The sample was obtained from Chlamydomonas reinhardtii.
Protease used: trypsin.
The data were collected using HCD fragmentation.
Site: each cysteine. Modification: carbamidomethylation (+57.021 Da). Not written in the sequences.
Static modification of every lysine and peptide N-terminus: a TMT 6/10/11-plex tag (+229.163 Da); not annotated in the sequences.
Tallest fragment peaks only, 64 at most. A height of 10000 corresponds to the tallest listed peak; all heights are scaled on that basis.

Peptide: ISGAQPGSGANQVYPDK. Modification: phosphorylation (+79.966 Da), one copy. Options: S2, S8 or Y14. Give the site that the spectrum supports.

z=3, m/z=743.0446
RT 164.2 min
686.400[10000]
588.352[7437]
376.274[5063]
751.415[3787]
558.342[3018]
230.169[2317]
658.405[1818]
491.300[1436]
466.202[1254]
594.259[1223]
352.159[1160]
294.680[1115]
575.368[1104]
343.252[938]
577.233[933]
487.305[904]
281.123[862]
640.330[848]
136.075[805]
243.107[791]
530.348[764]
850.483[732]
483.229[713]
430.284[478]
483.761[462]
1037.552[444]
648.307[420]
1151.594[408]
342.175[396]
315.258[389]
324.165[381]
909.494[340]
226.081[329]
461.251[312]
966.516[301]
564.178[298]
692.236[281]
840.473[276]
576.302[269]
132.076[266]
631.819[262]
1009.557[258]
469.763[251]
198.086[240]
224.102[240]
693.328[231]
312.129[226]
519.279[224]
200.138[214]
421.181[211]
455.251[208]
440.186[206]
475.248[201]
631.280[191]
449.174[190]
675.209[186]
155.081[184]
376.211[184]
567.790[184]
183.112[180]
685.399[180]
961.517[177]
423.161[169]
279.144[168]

Supporting ion data: b3 at 487.305, b4 at 558.342 and b5 at 686.400. Fit: S8, not S2. The assignment to S8 agrees with y4^2+ at 376.211, y4 at 751.415 and y5 at 850.483, while the assignment to Y14 does not. It is on S8, making the peptide ISGAQPGS(+79.97)GANQVYPDK.

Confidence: 0.99
Peak assignments: 136.08 imm(Y), 155.08 internal PG, 230.17 tag ion, 243.11 internal NQ, 294.68 y3^2+, 315.26 a1, 342.18 internal NQV, 343.25 b1, 376.21 y4^2+, 376.27 y1, 430.28 b2, 487.31 b3, 491.30 y2, 530.35 a4, 558.34 b4, 564.18 internal PGS(+79.97)GAN, 588.35 y3, 658.41 a5, 686.40 b5, 751.42 y4, 840.47 b7, 850.48 y5, 909.49 b8-98, 961.52 y6-17, 966.52 b9-98, 1037.55 b10-98, 1151.59 b11-98